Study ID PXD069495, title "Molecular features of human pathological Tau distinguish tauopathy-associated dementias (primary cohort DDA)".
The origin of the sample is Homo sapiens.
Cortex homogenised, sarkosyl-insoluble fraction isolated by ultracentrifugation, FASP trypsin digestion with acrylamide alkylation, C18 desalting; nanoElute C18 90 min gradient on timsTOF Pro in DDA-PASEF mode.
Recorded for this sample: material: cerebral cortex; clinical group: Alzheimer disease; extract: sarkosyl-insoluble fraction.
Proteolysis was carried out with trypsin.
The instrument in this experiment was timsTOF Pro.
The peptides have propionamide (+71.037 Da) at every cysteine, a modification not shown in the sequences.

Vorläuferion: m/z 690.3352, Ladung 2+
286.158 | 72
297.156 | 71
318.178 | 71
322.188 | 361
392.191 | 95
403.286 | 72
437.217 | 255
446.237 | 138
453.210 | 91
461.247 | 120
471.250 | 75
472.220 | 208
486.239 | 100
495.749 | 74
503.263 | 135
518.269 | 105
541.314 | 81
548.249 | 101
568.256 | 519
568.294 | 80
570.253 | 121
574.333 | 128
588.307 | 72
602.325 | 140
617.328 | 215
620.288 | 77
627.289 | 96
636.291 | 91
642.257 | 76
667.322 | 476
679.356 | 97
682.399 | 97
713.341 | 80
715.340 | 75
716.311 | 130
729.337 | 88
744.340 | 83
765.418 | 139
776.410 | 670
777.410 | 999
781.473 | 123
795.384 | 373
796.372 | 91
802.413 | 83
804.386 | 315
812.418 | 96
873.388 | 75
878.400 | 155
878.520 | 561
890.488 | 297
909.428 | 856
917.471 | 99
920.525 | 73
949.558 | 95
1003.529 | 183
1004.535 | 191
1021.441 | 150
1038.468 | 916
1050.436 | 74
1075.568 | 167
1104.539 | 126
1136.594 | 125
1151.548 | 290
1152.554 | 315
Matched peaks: 322.19 (y2 +FR); 437.22 (y3 +D); 568.26 (y4 +M); 667.32 (y5 +V); 795.38 (y6 +Q); 909.43 (y7 +N); 1038.47 (y8 +E); 1151.55 (y9 +I); 471.25 (b4); 713.34 (b6 +NQ); 812.42 (b7 +V); 1021.44 (y8-NH3); 1152.55 (y9 isotope)
Peptide call: DIIENQVMDFR
Estimated confidence: firm, 99%
Elemental formula: C59H94N16O20S; Theoretical neutral mass: 1378.6551 Da; Precursor mass error: +0.5 ppm; Intensity explained: 38%; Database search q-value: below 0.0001; Species: Homo sapiens